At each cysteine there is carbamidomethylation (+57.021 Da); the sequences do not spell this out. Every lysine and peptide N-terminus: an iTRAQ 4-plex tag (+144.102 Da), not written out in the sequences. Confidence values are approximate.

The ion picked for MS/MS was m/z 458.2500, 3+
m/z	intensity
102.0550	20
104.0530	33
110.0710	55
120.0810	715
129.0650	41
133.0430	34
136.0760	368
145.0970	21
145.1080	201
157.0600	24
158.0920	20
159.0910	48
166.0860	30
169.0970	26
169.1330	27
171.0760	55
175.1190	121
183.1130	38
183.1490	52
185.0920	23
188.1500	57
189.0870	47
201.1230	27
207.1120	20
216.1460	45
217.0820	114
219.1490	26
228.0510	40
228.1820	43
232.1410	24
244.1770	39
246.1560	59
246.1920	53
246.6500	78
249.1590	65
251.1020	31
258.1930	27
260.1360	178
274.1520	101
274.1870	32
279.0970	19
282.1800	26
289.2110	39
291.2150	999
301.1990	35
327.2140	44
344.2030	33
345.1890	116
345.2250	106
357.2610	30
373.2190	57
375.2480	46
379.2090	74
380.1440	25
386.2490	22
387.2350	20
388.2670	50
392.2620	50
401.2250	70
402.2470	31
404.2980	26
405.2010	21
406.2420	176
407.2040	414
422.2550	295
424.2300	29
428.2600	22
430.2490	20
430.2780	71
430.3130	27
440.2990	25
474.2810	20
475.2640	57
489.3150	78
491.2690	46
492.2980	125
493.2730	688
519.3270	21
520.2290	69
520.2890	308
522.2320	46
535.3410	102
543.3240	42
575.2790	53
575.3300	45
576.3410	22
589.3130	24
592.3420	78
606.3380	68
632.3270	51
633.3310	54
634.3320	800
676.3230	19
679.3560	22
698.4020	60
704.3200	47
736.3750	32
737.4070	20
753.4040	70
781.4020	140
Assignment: DFINFVSDK, 99%
Mods: only the fixed ones
Monoisotopic mass: 1371.7278 Da
Error: +0.3 ppm
Share of listed intensity explained: 55%
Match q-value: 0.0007
Protein: Thioredoxin-related transmembrane protein 1 (Tmx1, Q8VBT0)
Protein's organism: Mus musculus
Precursor neutral mass: 1371.728 Da
Order not shown by the fragments: none
Explained peaks: 291.2150 y1 +K, 406.2420 y2 +D, 493.2730 y3 +S, 592.3420 y4 +V, 260.1360 b1 +D, 407.2040 b2 +F, 520.2890 b3 +I, 634.3320 b4 +N, 781.4020 b5 +F, 274.1870 y1-NH3, 475.2640 y3-H2O, 232.1410 a1, 379.2090 a2, 492.2980 a3, 606.3380 a4, 753.4040 a5, 120.0810 Imm-F, 145.1080 tag ion

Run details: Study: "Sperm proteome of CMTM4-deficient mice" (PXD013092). The material is from Mus musculus. Enzyme used for proteolysis: trypsin. The data come from Q Exactive.